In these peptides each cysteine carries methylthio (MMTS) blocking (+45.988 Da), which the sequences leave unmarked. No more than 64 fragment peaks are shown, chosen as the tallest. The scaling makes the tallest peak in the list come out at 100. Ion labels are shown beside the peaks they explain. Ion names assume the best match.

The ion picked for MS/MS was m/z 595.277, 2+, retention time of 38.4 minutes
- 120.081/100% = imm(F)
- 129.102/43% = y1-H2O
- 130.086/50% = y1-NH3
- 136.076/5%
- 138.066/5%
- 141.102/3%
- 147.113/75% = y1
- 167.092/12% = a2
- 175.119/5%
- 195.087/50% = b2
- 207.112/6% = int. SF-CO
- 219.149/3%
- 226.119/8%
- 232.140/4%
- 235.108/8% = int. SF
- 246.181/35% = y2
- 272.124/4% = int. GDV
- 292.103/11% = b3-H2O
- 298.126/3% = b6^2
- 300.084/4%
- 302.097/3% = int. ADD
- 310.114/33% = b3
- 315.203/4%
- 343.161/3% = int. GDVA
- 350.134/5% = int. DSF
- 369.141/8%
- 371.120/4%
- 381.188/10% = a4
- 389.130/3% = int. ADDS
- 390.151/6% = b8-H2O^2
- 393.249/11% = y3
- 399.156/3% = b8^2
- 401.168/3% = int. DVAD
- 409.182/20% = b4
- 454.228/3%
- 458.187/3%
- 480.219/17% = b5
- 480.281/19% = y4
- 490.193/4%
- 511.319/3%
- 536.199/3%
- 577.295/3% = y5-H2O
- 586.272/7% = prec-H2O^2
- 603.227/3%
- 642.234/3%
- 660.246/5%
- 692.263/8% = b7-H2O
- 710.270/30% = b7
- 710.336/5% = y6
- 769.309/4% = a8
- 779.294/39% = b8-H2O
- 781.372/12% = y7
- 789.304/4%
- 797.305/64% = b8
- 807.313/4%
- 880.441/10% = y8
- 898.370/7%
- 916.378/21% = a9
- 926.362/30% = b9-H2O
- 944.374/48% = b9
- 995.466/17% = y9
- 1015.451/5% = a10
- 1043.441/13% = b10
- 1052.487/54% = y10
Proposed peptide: HGDVADDSFVK
Conf.: 0.99
Alternatives: none in contention
Modified residues: none
Explained intensity: 90%
Bond coverage: 10 of 10
Order not fixed by the main ion series: none

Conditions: Sampled organism(s): Marchantia polymorpha. Proteins were subjected to digestion with trypsin. The measurements used Orbitrap Exploris 480 as the mass spectrometer and HCD for fragmentation.